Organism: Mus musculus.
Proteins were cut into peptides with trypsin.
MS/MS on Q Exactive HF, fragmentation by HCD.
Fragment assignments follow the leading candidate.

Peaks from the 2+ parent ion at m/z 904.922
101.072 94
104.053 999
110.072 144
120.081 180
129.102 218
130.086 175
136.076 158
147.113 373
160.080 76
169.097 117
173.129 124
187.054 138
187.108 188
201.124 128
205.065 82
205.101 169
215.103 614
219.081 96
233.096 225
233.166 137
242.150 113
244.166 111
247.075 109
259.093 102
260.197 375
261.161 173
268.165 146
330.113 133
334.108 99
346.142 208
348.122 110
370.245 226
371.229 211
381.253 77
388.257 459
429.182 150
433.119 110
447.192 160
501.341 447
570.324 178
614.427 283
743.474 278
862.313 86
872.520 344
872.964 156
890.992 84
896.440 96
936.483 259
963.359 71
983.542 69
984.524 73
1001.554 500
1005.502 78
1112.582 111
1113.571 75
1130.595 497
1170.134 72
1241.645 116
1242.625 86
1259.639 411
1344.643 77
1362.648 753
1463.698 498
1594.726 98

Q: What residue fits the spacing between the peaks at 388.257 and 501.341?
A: The interval measures 113.084 and matches leucine or isoleucine (L/I), residue mass 113.084.

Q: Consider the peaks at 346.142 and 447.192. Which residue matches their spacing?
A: The difference is 101.050, which corresponds to threonine (T), residue mass 101.048.

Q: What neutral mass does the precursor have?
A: Mass (neutral) 1807.829 Da, computed as (m/z − 1.00728) × 2.

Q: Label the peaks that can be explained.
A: 147.113 y1; 260.197 y2; 388.257 y3; 501.341 y4; 614.427 y5; 743.474 y6; 1001.554 y8; 1130.595 y9; 1259.639 y10; 1362.648 y11; 1463.698 y12; 1594.726 y13; 215.103 b2; 346.142 b3; 447.192 b4; 129.102 y1-18; 130.086 y1-17; 370.245 y3-18; 371.229 y3-17; 983.542 y8-18; 984.524 y8-17; 1112.582 y9-18; 1113.571 y9-17; 1344.643 y11-18; 429.182 b4-18; 187.108 a2; 187.054 internal-TC-18; 205.065 internal-TC; 205.101 internal-MT-28; 219.081 internal-DM-28; 233.096 internal-MT; 242.150 internal-LQ; 247.075 internal-DM; 259.093 internal-EE; 330.113 internal-DMT-18; 334.108 internal-TCE; 348.122 internal-DMT; 101.072 immonium Q; 104.053 immonium M

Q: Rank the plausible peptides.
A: VDMTCEEEEELLQLK [near certain, 99%]

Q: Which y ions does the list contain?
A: y1, y2, y3, y4, y5, y6, y8, y9, y10, y11, y12 and y13.

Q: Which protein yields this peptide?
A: Peptidyl-prolyl cis-trans isomerase FKBP8 (Fkbp8, O35465), residues 247 to 261.

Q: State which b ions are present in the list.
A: b2, b3 and b4.